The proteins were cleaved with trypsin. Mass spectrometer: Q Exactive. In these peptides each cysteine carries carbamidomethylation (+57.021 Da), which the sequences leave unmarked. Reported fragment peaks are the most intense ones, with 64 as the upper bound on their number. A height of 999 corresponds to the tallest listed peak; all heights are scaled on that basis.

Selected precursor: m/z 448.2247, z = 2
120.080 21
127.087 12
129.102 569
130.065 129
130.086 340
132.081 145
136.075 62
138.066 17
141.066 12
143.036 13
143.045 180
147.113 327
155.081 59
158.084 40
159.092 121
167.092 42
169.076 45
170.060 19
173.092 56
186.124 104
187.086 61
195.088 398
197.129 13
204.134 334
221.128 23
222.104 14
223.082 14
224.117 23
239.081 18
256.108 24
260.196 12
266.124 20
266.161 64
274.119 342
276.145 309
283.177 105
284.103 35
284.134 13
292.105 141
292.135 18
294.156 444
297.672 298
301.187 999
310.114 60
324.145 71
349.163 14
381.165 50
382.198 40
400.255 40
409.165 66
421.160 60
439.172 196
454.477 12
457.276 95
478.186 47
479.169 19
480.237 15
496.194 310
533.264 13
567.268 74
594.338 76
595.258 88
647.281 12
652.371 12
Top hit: DWHGVPGK
Posterior probability: 0.99
Error: +0.1 ppm | Share of listed intensity explained: 77% | Bond coverage: 6 of 7 | Neutral mass: 894.435 Da | Residues the ladder does not order: D1-W2
Fragment matches:
| m/z | ion |
|---|---|
| 127.087 | int(PG-CO) |
| 129.102 | y1-H2O |
| 130.086 | y1-NH3 |
| 147.113 | y1 |
| 155.081 | int(PG) |
| 159.092 | immonium W |
| 167.092 | int(HG-CO) |
| 186.124 | y2-H2O |
| 195.088 | int(HG) |
| 197.129 | int(VP) |
| 204.134 | y2 |
| 274.119 | a2 |
| 283.177 | y3-H2O |
| 284.103 | b2-H2O |
| 294.156 | int(HGV) |
| 297.672 | y6^2 |
| 301.187 | y3 |
| 324.145 | int(WH) |
| 381.165 | int(WHG) |
| 382.198 | y7-NH3^2 |
| 400.255 | y4 |
| 421.160 | b3-H2O |
| 439.172 | b3 |
| 457.276 | y5 |
| 478.186 | b4-H2O |
| 480.237 | int(WHGV) |
| 496.194 | b4 |
| 567.268 | a5 |
| 594.338 | y6 |
| 595.258 | b5 |